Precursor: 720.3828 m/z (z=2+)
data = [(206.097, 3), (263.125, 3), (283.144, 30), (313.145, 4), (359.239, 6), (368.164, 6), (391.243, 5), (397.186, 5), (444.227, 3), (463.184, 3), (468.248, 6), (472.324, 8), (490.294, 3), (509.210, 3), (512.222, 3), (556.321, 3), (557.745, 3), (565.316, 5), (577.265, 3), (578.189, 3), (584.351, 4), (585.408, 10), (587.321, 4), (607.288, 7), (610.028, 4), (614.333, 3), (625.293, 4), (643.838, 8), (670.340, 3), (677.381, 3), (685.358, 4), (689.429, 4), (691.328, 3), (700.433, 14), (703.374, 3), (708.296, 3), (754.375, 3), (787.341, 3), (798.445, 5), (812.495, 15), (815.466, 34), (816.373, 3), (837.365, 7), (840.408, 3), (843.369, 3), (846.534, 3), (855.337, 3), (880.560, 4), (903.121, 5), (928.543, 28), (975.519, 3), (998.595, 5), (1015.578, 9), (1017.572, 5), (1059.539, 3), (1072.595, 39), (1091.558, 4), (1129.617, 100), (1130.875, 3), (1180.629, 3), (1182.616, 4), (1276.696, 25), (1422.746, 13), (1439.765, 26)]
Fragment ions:
1129.617 y11
1072.595 y10
815.466 y7
283.144 a2
928.543 y8
1276.696 y12
700.433 y6
585.408 y5
1015.578 y9
472.324 y4
607.288 b6-H2O
368.164 b3
359.239 y3
565.316 y11^2+
798.445 y7-NH3
625.293 b6
512.222 b5
855.337 b8
Match: YFGGSLDDLLLAR
P(correct): 0.99
Chemical formula: C66H102N16O20
Precursor mass error: +3.8 ppm
Explained intensity: 61%
Cleavages seen: 10 of 12
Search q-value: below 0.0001
Protein: Indole-3-glycerol phosphate synthase (trpC, A0A1M5JC63)
Protein positions: 94-106
Protein's organism: Flavobacterium johnsoniae
Measured neutral mass: 1438.751 Da

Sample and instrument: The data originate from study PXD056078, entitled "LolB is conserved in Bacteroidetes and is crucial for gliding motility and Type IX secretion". Sample organism: Flavobacterium johnsoniae. Digestion of the proteins employed trypsin. The instrument in this experiment was timsTOF Pro.